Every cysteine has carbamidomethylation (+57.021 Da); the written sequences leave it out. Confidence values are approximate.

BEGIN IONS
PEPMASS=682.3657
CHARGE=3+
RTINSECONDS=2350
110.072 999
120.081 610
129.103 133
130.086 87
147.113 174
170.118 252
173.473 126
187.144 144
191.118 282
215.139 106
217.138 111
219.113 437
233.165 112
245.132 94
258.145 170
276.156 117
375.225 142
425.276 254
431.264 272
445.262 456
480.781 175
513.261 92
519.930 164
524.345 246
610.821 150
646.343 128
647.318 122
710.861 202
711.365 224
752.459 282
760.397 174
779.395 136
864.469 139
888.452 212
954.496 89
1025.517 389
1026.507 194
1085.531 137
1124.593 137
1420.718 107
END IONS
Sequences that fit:
1) FAVFIEK(+86.04)VHQLETQNR - 35%
Precursor neutral mass: 2044.075 Da
Ion assignments: 110.072 [immonium H], 120.081 [immonium F], 219.113 [b2], 1025.517 [y8], 191.118 [a2], 431.264 [AVFI internal], 888.452 [y7], 760.397 [y6], 864.469 [y13^2+], 1124.593 [y9], 647.318 [y5], 513.261 [y8^2+]

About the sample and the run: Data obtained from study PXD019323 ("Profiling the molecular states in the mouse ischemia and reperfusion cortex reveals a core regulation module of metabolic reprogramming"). This sample is of Mus musculus origin. Digestion: trypsin. Instrument and fragmentation method: Q Exactive Plus, HCD.